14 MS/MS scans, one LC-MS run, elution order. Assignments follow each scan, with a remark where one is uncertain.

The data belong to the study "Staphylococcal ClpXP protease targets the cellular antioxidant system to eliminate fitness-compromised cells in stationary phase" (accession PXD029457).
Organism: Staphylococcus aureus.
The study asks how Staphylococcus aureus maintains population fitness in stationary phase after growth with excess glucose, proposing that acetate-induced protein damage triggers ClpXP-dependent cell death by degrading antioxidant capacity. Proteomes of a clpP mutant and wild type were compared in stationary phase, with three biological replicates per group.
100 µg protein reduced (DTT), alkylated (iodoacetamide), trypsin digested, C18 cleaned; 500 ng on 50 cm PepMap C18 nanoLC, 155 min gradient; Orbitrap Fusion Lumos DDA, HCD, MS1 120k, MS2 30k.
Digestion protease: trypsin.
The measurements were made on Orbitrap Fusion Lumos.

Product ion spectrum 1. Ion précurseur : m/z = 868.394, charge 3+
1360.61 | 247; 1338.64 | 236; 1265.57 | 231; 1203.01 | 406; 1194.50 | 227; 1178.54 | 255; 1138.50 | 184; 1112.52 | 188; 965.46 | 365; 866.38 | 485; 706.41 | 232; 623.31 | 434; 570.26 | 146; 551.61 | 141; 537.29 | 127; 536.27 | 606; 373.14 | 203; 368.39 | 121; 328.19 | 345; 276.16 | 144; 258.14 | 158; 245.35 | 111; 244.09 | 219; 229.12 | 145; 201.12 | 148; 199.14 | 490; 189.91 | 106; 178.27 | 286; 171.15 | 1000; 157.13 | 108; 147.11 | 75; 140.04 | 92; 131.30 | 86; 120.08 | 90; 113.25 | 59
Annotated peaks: y1 (147.11); y2 (276.16); y4 (536.27); y5 (623.31); y7 (866.38); y8 (965.46); y9 (1112.52); y11 (1338.64); y19²⁺ (1138.50); y20²⁺ (1203.01); b2 (199.14); b3 (328.19); b10 (1178.54); b11 (1265.57); y2-H2O (258.14); y20-NH3²⁺ (1194.50); a2 (171.15); internal VE-CO (201.12); internal VE (229.12); internal NE (244.09); imm. F (120.08)
Candidate: VVEVNEELEDSPEFVNESPYEK with a sodium ion in place of a proton (+21.982 Da); the site is not settled
P(correct): 90%
Also possible: none close
Protein match: Glycine cleavage system H protein (gcvH, P64213)

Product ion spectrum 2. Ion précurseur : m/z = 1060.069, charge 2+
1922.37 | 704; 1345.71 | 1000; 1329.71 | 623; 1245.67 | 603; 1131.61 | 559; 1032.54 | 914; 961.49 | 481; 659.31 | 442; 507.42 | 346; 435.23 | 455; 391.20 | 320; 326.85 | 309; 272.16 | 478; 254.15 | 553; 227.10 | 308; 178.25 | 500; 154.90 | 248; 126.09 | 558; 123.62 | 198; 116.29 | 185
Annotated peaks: y10 (961.49); y11 (1032.54); y12 (1131.61); b2 (272.16); b3 (435.23); b12 (1329.71); b2-H2O (254.15); internal PE (227.10); imm. K(ac)-NH3 (126.09)
Candidate: K[Acetyl]TYPEITLVAGNVATAEATK
P(correct): 40%
Also possible: something unlisted, probability 60%

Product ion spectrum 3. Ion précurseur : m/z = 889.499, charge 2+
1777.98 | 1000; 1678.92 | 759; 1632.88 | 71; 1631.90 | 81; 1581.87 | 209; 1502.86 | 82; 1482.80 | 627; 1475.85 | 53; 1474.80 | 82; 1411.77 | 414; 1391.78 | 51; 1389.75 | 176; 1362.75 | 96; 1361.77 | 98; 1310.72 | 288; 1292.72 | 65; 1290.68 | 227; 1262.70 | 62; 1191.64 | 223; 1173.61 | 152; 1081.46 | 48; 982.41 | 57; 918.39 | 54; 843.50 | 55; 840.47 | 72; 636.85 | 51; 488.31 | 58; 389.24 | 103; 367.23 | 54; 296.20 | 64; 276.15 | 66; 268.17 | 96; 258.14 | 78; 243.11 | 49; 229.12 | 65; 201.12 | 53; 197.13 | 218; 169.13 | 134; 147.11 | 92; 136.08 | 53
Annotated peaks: y1 (147.11); y2 (276.15); y3 (389.24); y4 (488.31); y12 (1310.72); y13 (1411.77); y14 (1482.80); y15 (1581.87); y16 (1678.92); b2 (197.13); b3 (296.20); b4 (367.23); b12 (1191.64); b13 (1290.68); b14 (1389.75); b15 (1502.86); b16 (1631.90); y2-H2O (258.14); y12-H2O (1292.72); b12-H2O (1173.61); a2 (169.13); a14 (1361.77); prec (1777.98); internal SL (201.12); internal PVA (268.17)
Candidate: VPVATGSLTELTVVLEK + a sodium ion in place of a proton (+21.982 Da) (site open)
P(correct): 90%
Also possible: none close

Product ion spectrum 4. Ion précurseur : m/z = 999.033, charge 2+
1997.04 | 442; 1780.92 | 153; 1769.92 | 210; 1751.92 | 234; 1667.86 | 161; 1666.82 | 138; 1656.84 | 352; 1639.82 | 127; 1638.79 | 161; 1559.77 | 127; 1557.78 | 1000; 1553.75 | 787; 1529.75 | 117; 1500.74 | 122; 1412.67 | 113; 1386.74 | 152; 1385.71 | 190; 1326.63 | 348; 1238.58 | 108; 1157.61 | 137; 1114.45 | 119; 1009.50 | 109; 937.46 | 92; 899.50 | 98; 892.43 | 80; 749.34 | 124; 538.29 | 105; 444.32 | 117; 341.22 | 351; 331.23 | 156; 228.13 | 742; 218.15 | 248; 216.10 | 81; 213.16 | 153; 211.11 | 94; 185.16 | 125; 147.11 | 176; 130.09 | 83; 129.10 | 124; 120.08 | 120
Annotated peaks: y1 (147.11); y2 (218.15); y3 (331.23); y4 (444.32); y12 (1385.71); y13 (1500.74); y14 (1557.78); y15 (1656.84); y16 (1769.92); b2 (228.13); b3 (341.22); b7 (749.34); b9 (1009.50); b14 (1553.75); b15 (1666.82); y1-H2O (129.10); y1-NH3 (130.09); y15-NH3 (1639.82); y16-H2O (1751.92); b2-NH3 (211.11); internal LV-CO (185.16); internal LV (213.16); internal TN (216.10); imm. F (120.08)
Candidate: VQLVGDDLFVTNTEILAK with a sodium ion in place of a proton (+21.982 Da); the site is not settled
P(correct): 90%
Also possible: none close

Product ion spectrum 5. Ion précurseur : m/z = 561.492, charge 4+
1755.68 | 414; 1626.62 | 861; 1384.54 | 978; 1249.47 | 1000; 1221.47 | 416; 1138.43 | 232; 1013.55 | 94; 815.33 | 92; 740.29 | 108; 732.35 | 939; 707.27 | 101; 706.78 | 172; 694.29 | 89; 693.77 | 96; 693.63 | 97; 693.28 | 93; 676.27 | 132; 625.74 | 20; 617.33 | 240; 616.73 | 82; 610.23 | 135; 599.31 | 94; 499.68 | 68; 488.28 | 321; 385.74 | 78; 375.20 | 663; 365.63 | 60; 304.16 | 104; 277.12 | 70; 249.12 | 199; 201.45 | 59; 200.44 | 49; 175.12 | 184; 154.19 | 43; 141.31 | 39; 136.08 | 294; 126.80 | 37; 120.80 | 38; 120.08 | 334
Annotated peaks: y1 (175.12); y2 (304.16); y3 (375.20); y4 (488.28); y5 (617.33); y6 (732.35); b2 (277.12); b10 (1249.47); b13 (1626.62); b14 (1755.68); y5-H2O (599.31); a2 (249.12); a10 (1221.47); imm. F (120.08); imm. Y (136.08)
Candidate: FEELYNEASQYVDELAER with a calcium ion in place of two protons (+37.947 Da) (unlocalised)
P(correct): 40%
Also possible: something unlisted, probability 60%

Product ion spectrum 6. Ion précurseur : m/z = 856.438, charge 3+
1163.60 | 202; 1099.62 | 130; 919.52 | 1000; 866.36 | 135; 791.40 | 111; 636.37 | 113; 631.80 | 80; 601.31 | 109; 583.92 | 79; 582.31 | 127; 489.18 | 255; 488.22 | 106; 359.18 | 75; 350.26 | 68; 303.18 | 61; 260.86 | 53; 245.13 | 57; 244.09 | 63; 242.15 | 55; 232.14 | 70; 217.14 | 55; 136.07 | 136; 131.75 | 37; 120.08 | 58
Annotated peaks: y6 (636.37); y9 (919.52); y11 (1163.60); y11²⁺ (582.31); b2 (245.13); b3 (359.18); b4 (488.22); b5 (601.31); y11-CH4SO (1099.62); a2 (217.14); internal IQ (242.15); internal NE (244.09); imm. Y (136.07)
Candidate: MLNEIQILNN[Deamidated]GYPM[Oxidation]PSVGLGVYK
P(correct): 60%
Also possible: MLNEIQILNNGYPM[Oxidation]PSVGLGVYK via the M+1 peak, probability 15%; MLNEIQILN[Deamidated]NGYPM[Oxidation]PSVGLGVYK, probability 10%; something unlisted, probability 15%
The extra dalton could be deamidation or an isotope peak.

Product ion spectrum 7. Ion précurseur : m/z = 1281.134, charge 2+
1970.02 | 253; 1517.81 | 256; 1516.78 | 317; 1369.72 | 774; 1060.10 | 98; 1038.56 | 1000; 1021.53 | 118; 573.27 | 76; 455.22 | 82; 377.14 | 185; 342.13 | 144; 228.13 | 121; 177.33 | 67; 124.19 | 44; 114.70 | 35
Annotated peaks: y9 (1038.56); y12 (1369.72); y13 (1516.78); b3 (377.14); y9-NH3 (1021.53); b5-H2O (573.27); internal PDE (342.13); internal PDEI (455.22)
Candidate: FNDLTPDEIFPYAPPQGIEELR
P(correct): 60%
Also possible: something unlisted, probability 40%

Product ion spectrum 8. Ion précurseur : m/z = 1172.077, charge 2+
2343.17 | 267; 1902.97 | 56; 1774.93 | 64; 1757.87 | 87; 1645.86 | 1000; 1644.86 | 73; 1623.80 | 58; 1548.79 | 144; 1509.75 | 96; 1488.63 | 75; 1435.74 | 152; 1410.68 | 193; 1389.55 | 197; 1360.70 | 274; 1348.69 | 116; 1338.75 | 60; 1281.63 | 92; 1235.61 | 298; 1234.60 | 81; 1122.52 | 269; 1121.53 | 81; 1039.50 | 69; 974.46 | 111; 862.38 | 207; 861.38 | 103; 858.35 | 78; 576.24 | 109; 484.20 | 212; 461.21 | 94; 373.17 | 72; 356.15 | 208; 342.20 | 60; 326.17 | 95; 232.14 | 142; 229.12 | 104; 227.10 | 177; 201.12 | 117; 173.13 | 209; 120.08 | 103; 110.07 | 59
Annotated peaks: y14 (1338.75); b2 (229.12); b3 (342.20); b7 (858.35); b12 (1389.55); b13 (1488.63); a2 (201.12); imm. F (120.08)
Candidate: DLLSEYDFPGDDVPVIAGSALK + a sodium ion in place of a proton (+21.982 Da) (site open)
P(correct): 40%
Also possible: something unlisted, probability 60%

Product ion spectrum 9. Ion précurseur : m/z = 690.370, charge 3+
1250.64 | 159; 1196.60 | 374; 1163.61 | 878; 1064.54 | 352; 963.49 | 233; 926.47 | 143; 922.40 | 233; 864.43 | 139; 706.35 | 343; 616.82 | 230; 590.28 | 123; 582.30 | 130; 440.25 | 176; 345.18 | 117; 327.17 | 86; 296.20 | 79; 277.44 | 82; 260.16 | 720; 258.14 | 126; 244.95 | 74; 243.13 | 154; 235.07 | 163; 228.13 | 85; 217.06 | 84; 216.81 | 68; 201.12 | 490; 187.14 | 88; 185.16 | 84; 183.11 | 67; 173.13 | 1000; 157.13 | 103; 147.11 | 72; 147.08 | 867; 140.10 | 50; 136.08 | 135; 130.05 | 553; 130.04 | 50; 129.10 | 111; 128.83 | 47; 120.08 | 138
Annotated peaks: y1 (147.08); y2 (260.16); b2 (201.12); b3 (258.14); b4 (345.18); b11 (1064.54); b12 (1163.61); b13 (1250.64); y1-NH3 (130.05); y2-NH3 (243.13); b2-H2O (183.11); b5-H2O (440.25); b13-H2O²⁺ (616.82); a2 (173.13); internal SM[Oxidation]-H2O (217.06); internal SM[Oxidation] (235.07)
Candidate: TVGSLPSHDGLVSM[Oxidation]LLSVLQ
P(correct): 90%
Also possible: none close
Elemental formula: C90H153N23O30S
Protein match: Large ribosomal subunit protein uL10 (rplJ, P66048)

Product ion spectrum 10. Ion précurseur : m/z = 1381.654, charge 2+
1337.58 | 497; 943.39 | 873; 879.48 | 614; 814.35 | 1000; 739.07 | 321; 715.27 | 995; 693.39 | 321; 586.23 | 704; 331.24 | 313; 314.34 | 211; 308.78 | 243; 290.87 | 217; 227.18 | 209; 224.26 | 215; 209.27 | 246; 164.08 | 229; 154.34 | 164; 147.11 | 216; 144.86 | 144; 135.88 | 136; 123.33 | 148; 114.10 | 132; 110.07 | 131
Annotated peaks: y1 (147.11); y3 (331.24); y6 (693.39); y8 (879.48); b5 (586.23); b6 (715.27); b7 (814.35); b8 (943.39); imm. H (110.07)
Candidate: N[Deamidated]GEFHEVEWDEALNVIADNFTAIK
P(correct): 85%
Also possible: something unlisted, probability 15%
Elemental formula: C124H180N30O42

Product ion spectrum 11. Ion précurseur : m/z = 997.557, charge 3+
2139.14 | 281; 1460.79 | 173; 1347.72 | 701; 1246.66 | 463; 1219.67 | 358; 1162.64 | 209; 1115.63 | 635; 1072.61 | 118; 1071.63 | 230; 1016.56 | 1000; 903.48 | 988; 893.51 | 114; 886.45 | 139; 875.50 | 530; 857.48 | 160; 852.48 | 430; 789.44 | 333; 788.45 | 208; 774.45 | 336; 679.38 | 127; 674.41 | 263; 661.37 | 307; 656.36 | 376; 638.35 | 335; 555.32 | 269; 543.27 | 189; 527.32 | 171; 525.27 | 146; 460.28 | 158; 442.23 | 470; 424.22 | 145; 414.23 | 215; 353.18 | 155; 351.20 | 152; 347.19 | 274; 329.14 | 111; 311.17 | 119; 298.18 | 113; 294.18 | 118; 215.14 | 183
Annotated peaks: y3 (347.19); y4 (460.28); y6 (674.41); y7 (789.44); y8 (903.48); y9 (1016.56); y10 (1115.63); y11 (1246.66); y12 (1347.72); y13 (1460.79); b5 (442.23); b6 (555.32); b7 (656.36); b9 (852.48); b13 (1162.64); b14 (1219.67); y8-NH3 (886.45); b4-H2O (353.18); b5-H2O (424.22); b7-H2O (638.35); a2 (215.14); a5 (414.23); a6 (527.32); internal PVP (294.18); internal TPV (298.18); internal VPGG (311.17); internal PVPG (351.20)
Candidate: EIAGAITPVPGGVGPLTITMVLNN[Deamidated]TLLAEK
P(correct): 60%
Also possible: EIAGAITPVPGGVGPLTITMVLN[Deamidated]NTLLAEK, probability 35%
The peaks do not settle the modification site.
Protein match: Bifunctional protein FolD (folD, Q99V34)

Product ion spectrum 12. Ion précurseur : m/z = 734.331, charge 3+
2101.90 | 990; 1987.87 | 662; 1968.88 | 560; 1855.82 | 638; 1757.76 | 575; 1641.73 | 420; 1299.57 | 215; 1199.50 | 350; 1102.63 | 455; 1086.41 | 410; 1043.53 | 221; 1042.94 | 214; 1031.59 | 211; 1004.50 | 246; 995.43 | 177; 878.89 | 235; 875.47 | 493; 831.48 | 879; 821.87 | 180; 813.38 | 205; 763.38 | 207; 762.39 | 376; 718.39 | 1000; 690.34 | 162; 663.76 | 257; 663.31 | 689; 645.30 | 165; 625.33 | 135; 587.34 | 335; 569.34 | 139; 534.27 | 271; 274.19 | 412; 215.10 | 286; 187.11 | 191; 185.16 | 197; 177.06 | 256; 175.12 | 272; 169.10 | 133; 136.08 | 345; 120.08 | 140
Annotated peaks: y1 (175.12); y2 (274.19); y4 (534.27); y5 (663.31); y6 (762.39); y7 (875.47); y8 (1004.50); y13 (1641.73); y14²⁺ (878.89); y15 (1855.82); y17 (2101.90); b2 (215.10); y5-H2O (645.30); y16-H2O (1968.88); y17-NH3²⁺ (1042.94); a2 (187.11)
Candidate: VDMVDDEELLELVEMEVR + a potassium ion in place of a proton (+37.956 Da) (site open)
P(correct): 90%
Also possible: none close
Protein match: Elongation factor Tu (tuf, P64028)

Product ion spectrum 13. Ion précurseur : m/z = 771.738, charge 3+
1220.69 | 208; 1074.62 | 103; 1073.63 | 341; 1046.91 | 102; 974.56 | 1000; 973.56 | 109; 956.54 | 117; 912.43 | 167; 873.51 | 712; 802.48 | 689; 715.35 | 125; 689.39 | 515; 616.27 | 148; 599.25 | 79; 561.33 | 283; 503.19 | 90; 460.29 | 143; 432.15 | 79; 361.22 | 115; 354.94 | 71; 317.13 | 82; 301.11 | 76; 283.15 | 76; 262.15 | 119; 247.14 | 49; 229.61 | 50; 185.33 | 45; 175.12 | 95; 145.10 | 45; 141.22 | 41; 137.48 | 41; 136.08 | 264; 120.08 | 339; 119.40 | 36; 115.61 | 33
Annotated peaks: y1 (175.12); y2 (262.15); y3 (361.22); y4 (460.29); y5 (561.33); y6 (689.39); y7 (802.48); y8 (873.51); y9 (974.56); y10 (1073.63); y11 (1220.69); b3 (317.13); b4 (432.15); b5 (503.19); b6 (616.27); b7 (715.35); b6-NH3 (599.25); b10-H2O (912.43); internal FV (247.14); internal AND (301.11); imm. F (120.08); imm. Y (136.08)
Candidate: MANDAIVAGSYFVTALQTVVSR
P(correct): 99%
Also possible: none close
Elemental formula: C102H165N27O32S

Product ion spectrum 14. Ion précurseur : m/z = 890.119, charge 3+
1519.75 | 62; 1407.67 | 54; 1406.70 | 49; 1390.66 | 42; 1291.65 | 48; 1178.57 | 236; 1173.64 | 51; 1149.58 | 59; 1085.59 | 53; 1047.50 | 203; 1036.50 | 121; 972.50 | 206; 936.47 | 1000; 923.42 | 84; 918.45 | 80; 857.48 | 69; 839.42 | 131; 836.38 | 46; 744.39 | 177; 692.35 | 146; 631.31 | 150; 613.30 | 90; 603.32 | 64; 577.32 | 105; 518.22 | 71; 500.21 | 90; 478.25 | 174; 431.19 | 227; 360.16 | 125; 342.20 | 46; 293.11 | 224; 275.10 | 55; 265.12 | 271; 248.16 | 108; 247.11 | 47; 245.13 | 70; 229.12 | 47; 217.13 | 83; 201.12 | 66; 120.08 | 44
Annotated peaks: y2 (248.16); y4 (478.25); y5 (577.32); y6 (692.35); y7 (839.42); y8 (936.47); y10 (1178.57); y11 (1291.65); y13 (1519.75); b2 (293.11); b6 (836.38); b7 (923.42); b8 (1036.50); b9 (1149.58); y8-H2O (918.45); y9-NH3 (1047.50); b2-H2O (275.10); a2 (265.12); internal SL (201.12); internal PF-CO (217.13); internal LD (229.12); internal PF (245.13); internal ILD (342.20); internal PFD (360.16); internal PFE[Carbamidomethyl] (431.19); internal PFE[Carbamidomethyl]S (518.22); internal PFE[Carbamidomethyl]SL (631.31); internal PFE[Carbamidomethyl]SLI (744.39); imm. F (120.08)
Candidate: EYLPFE[Carbamidomethyl]SLILDLNQPFDVTETK
P(correct): 65%
Also possible: [Carbamidomethyl]-EYLPFESLILDLNQPFDVTETK, probability 5%; something unlisted, probability 30%
The peaks do not settle the modification site.